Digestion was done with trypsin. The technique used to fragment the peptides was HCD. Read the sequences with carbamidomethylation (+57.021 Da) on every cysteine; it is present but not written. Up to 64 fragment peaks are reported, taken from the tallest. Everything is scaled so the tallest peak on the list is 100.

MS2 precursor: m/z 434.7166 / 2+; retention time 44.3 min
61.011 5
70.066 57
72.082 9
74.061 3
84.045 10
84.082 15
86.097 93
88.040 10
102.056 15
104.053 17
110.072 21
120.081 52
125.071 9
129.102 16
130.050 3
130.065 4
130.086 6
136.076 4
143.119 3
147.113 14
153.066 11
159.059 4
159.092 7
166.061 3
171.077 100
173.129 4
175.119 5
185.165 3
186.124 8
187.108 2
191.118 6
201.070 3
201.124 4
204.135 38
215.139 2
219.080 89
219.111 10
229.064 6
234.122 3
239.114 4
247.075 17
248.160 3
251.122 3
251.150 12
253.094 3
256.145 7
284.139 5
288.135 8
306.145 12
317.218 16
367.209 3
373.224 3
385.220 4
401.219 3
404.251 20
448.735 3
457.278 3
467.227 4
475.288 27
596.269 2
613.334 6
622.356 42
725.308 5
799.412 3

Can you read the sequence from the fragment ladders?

The precursor at m/z 434.7166 with charge 2+ has a neutral mass of 867.419 Da.

The y ions, taken from the C-terminus, build up from water plus a proton (19.018):
y1 147.113: +128.095 = K
y2 204.135: +57.022 = G
y3 317.218: +113.083 = L/I
y4 404.251: +87.033 = S
y5 475.288: +71.037 = A
y6 622.356: +147.068 = F
Taking the last y ion from MH+ leaves 246.07 = a mass that would fit D + M

The steps fix [246.07 Da]FASLGK, where a mass stands for residues that they leave open. L stands for leucine or isoleucine, which have the same mass.

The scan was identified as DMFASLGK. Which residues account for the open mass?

The gap of 246.07 is DM, calculated 246.067.
Its calculated mass is 867.416 Da, and the precursor gives 867.419.

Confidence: almost certain
Ion assignments:
- 84.082: K-NH3 immonium
- 86.097: L/I immonium
- 88.040: a1
- 104.053: M immonium
- 120.081: F immonium
- 129.102: y1-H2O
- 130.086: y1-NH3
- 147.113: y1
- 173.129: int. SL-CO
- 186.124: y2-H2O
- 187.108: y2-NH3
- 191.118: int. FA-CO
- 201.124: int. SL
- 204.135: y2
- 219.080: a2
- 219.111: int. FA
- 229.064: b2-H2O
- 247.075: b2
- 288.135: int. FAS-H2O
- 306.145: int. FAS
- 317.218: y3
- 404.251: y4
- 457.278: y5-H2O
- 475.288: y5
- 622.356: y6